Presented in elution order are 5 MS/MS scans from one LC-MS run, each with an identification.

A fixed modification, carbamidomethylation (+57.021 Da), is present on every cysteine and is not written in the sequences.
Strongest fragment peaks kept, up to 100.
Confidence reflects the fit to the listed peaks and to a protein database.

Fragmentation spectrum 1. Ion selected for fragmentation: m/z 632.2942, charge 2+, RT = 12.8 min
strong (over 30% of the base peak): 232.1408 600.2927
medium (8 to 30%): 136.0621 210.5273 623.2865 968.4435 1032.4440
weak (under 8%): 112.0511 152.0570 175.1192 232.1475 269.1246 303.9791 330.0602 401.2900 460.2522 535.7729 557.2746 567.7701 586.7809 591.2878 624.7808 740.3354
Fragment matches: 175.12 [y1], 232.14 [y2], 269.12 [b2-NH3], 460.25 [y4], 535.77 [y10-CH4SO^2+], 567.77 [y10^2+], 600.29 [precursor-CH4SO^2+], 623.29 [precursor-H2O^2+], 740.34 [b7-CH4SO], 968.44 [b9-CH4SO], 1032.44 [b9]
Top candidate: ERANGM[+15.9949]ELDGR 90%
Formula: C48H82N18O20S
Backbone bonds with an ion: 4 of 10
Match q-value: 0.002
Stretches of unproven order: R2-E7, L8-D9

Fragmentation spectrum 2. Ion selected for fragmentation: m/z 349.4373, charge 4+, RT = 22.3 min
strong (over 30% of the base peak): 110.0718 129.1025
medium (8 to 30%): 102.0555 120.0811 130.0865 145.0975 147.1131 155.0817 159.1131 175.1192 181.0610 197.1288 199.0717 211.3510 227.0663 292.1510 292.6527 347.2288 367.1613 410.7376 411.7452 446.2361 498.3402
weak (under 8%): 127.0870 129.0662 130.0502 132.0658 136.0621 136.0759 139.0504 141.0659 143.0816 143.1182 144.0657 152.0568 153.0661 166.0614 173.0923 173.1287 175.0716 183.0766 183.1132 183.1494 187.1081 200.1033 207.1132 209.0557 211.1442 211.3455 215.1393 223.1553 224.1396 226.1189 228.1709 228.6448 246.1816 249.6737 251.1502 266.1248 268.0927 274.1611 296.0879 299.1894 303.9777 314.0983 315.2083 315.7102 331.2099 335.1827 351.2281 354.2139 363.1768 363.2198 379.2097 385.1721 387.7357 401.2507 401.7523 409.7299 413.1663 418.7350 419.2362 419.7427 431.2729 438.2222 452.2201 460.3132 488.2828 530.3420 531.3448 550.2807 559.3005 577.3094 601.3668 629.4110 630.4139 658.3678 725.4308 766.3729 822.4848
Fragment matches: 102.06 [a1], 110.07 [Imm-H], 129.10 [y1-H2O], 130.09 [y1-NH3], 147.11 [y1], 226.12 [int PGA], 227.07 [b2-H2O], 228.17 [y2-H2O], 246.18 [y2], 266.12 [int GAH], 299.19 [y5^2+], 314.10 [b3-H2O], 347.23 [y3], 354.21 [y7-H2O^2+], 363.18 [int PGAH], 363.22 [y7^2+], 379.21 [int GAHL], 411.75 [y8^2+], 460.31 [y4], 577.31 [int PGAHLT], 725.43 [y7], 822.48 [y8]
Top candidate: EDSQIPGAHLTVK 99%
Formula: C60H99N17O21
Backbone bonds with an ion: 7 of 12
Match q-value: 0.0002
Stretches of unproven order: E1-I5, G7-A8

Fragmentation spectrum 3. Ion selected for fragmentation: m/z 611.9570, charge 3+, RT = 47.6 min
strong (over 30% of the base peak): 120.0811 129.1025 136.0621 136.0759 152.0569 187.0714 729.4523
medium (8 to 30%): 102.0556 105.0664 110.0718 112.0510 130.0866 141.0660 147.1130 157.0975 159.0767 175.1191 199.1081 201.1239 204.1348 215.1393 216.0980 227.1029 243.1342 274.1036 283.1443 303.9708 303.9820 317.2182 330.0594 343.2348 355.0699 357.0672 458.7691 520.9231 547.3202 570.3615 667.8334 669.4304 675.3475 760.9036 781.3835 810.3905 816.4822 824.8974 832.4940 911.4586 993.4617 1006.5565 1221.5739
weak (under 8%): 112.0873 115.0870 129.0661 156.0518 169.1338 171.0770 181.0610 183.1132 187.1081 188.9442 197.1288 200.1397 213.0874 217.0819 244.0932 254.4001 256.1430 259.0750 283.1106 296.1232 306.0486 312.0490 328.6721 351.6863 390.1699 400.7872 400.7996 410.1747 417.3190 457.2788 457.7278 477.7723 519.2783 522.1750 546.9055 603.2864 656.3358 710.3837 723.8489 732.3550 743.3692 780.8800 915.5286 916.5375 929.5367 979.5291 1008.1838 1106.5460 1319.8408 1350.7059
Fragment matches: 102.06 [Imm-E], 110.07 [Imm-H], 129.10 [y1-H2O], 130.09 [y1-NH3], 136.08 [Imm-Y], 147.11 [y1], 159.08 [a2], 187.07 [b2], 187.11 [y2-NH3], 204.13 [y2], 274.10 [b3], 317.22 [y3], 328.67 [y6^2+], 519.28 [y5], 520.92 [y14^3+], 656.34 [y6], 667.83 [y12^2+], 732.36 [y13^2+], 743.37 [y7], 780.88 [y14^2+], 993.46 [y9], 1106.55 [y10], 1221.57 [y11]
Top candidate: GESPELDLSYSHSDLGK 99%
Formula: C78H120N20O31
Backbone bonds with an ion: 13 of 16
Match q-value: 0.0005
Stretches of unproven order: G1-E2, S9-Y10, S13-D14

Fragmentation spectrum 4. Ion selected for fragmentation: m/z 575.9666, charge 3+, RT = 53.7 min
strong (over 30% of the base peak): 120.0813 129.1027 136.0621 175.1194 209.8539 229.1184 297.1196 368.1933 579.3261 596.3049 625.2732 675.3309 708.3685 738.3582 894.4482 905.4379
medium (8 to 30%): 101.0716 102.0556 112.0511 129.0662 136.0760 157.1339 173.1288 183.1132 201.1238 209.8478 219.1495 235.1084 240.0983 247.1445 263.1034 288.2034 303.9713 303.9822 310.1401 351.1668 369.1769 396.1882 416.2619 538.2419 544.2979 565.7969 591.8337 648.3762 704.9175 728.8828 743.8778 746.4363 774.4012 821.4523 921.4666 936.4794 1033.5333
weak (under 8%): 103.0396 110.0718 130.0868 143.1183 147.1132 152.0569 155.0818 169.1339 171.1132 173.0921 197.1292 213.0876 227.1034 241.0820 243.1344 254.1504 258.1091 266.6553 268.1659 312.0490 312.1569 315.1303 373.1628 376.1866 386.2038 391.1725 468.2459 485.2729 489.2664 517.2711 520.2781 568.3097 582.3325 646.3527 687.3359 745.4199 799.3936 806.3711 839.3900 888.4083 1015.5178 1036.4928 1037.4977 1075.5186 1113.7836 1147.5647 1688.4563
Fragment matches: 101.07 [Imm-Q], 102.06 [Imm-E], 136.08 [Imm-Y], 169.13 [a2], 175.12 [y1], 197.13 [b2], 254.15 [int PVG], 288.20 [y2], 310.14 [int PPD], 369.18 [int PVGD], 416.26 [y3], 468.25 [b5], 517.27 [y8^2+], 565.80 [y9^2+], 568.31 [a6], 579.33 [y4], 596.30 [b6], 687.34 [y11^2+], 708.37 [y5], 821.45 [y6], 888.41 [b9-NH3], 905.44 [b9], 936.48 [y7], 1015.52 [y8-H2O], 1033.53 [y8], 1147.56 [b11]
Top candidate: VPVGDQPPDIEYQIR 99%
Formula: C77H120N20O25
Backbone bonds with an ion: 12 of 14
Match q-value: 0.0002
Stretches of unproven order: V1-P2, V3-G4

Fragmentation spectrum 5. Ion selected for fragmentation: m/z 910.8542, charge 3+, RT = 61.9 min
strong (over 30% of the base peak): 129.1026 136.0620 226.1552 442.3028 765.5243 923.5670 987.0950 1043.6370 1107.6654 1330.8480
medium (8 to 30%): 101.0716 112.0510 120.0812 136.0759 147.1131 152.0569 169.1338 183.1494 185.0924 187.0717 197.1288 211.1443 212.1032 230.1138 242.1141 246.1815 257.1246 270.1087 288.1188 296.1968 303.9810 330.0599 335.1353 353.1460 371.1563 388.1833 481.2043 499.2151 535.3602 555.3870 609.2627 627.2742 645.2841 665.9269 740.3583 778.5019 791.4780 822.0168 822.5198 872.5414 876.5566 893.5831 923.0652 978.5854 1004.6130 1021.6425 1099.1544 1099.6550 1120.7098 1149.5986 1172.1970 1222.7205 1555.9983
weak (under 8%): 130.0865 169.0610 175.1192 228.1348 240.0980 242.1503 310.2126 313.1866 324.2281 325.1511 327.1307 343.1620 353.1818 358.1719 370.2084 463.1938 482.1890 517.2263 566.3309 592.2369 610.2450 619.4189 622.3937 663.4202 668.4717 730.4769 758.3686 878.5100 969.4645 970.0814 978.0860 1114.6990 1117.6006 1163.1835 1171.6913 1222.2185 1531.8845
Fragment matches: 101.07 [Imm-Q], 129.10 [y1-H2O], 130.09 [y1-NH3], 147.11 [y1], 169.06 [b2-H2O], 169.13 [int PV-CO], 183.15 [int PL-CO], 185.09 [int SP], 187.07 [b2], 197.13 [int PV], 211.14 [int PL], 212.10 [int TQ-H2O], 226.16 [int PK], 228.13 [int VQ], 230.11 [int TQ], 242.15 [int QL], 246.18 [y2], 257.12 [int QQ], 270.11 [b3-H2O], 288.12 [b3], 296.20 [int PVV], 310.21 [int PLV], 313.19 [int SPK], 324.23 [int PIL], 358.17 [int TQQ], 370.21 [int QQL], 371.16 [b4-H2O], 388.18 [int GTTQ], 442.30 [y4], 499.22 [b5-H2O], 517.23 [b5], 535.36 [int PKPLV], 555.39 [y5], 566.33 [int PLVQQ], 619.42 [int PILPVV], 627.27 [b6-H2O], 645.28 [b6], 663.42 [int PKPLVQ], 665.93 [y12^2+], 668.47 [y6], 740.36 [b7-H2O], 758.37 [b7], 765.52 [y7], 778.50 [y14^2+], 822.02 [y15^2+], 822.52 [y15^2+ isotope], 872.54 [y16^2+], 876.56 [y8-NH3], 893.58 [y8], 923.07 [y17^2+], 923.57 [y17^2+ isotope], 969.46 [b9-H2O], 978.09 [y18-H2O^2+], 978.59 [y18-NH3^2+], 987.10 [y18^2+], 1004.61 [y9-NH3], 1021.64 [y9], 1043.64 [y19^2+], 1099.15 [y20-NH3^2+], 1099.66 [y20-NH3^2+ isotope], 1107.67 [y20^2+], 1120.71 [y10], 1163.18 [y21-NH3^2+], 1171.69 [y21^2+], 1172.20 [y21^2+ isotope], 1222.22 [y22^2+], 1222.72 [y22^2+ isotope], 1330.85 [y12], 1556.00 [y14]
Top candidate: EGTTQQLQTTSPKPLVQQPILPVVK 99%
Formula: C122H208N32O38
Backbone bonds with an ion: 20 of 24
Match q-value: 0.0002
Stretches of unproven order: E1-G2, P12-K13, P14-L15, P22-V23

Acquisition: The sample was prepared from Mus musculus. The protein sample was treated with trypsin for digestion. Fragmentation mode: HCD.